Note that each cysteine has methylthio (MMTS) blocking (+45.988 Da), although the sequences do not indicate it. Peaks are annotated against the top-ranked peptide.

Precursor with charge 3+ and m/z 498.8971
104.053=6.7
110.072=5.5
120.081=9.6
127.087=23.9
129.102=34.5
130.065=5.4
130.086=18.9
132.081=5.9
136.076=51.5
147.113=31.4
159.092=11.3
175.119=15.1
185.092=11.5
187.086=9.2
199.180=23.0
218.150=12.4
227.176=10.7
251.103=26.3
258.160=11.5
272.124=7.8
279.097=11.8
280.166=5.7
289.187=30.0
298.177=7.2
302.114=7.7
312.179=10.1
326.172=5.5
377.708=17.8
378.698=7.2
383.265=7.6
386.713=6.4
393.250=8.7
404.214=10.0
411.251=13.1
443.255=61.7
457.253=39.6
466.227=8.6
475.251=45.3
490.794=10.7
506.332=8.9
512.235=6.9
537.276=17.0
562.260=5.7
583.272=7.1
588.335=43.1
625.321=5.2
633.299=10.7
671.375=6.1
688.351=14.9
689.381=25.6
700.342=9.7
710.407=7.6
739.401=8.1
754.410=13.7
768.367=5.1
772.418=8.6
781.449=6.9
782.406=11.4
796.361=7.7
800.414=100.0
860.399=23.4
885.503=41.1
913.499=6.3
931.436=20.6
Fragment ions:
immonium H	110.072
immonium Y	136.076
immonium W	159.092
y1	175.119
a2	258.160
y2	312.179
y3	411.251
y8(2+)	466.227
y5	688.351
y7	860.399
y8	931.436
What it could be: {"VWDYAGDNYVHR": "99%"}
Modifications: none
Chemical formula: C68H91N19O20
Monoisotopic mass: 1493.6688 Da
Explained intensity: 17%
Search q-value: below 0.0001
Protein match: RING finger protein ETP1 (ETP1, P38748)
Location: 349-360
Species: Saccharomyces cerevisiae
Precursor neutral mass: 1493.669 Da

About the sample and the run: The analysed material came from Saccharomyces cerevisiae. Proteolysis: trypsin. What were the spectra measured on? Q Exactive.